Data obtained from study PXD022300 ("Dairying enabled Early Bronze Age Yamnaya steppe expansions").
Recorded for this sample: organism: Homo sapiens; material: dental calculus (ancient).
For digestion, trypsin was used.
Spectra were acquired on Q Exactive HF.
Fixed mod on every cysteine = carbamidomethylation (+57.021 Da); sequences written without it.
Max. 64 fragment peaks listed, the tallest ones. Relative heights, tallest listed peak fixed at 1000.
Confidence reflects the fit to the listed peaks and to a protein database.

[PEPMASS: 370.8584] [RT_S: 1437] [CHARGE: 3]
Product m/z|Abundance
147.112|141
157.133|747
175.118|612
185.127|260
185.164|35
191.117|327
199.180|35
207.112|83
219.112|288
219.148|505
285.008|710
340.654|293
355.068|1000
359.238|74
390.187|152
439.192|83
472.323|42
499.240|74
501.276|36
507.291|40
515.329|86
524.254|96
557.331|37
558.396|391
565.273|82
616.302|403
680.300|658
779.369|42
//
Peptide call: LAFVN(+0.98)KM(+15.99)DR
Match confidence: 99%
Molecular formula: C48H79N13O15S
Intensity explained: 46%
Cleavages seen: 6 of 8
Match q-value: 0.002
Peak labels: 175.12 y1, 565.27 y4, 680.30 y5, 340.65 y5++, 779.37 y6, 390.19 y6++, 499.24 y8++, 185.13 b2, 501.28 y4-CH4SO, 616.30 y5-CH4SO, 157.13 a2